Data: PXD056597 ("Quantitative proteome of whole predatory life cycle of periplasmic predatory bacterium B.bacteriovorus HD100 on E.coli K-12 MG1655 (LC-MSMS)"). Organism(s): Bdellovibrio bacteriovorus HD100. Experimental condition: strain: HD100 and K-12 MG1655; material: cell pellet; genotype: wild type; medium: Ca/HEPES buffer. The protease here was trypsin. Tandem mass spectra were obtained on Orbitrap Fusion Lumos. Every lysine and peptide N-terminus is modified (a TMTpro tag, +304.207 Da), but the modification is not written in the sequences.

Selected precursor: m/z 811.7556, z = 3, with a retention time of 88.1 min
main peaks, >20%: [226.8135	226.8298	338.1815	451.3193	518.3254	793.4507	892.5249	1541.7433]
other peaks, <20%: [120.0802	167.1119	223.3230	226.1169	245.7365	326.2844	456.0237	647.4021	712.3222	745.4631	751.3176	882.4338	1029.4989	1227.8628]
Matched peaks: y2 +YR 338.1815; y6 712.3222; y8 +AV 882.4338; y9 +F 1029.4989; y14 1541.7433; b2 +VN 518.3254; b4 +FQ 793.4507; b5 +V 892.5249; internal-PAG 226.1169; imm. F 120.0802
Proposed peptide: VNFQVPAGWTFAVTSADYR
Assignment confidence: fairly confident
Other candidates: none
Calculated monoisotopic mass: 2432.2449 Da | Intensity explained: 41% | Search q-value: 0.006 | Source protein: Putative secreted protein (Bd2850, Q6MJD0) | Organism: Bdellovibrio bacteriovorus | Order not shown by the fragments: V1-N2, F3-Q4, P6-T10, A12-V13, T14-D17, Y18-R19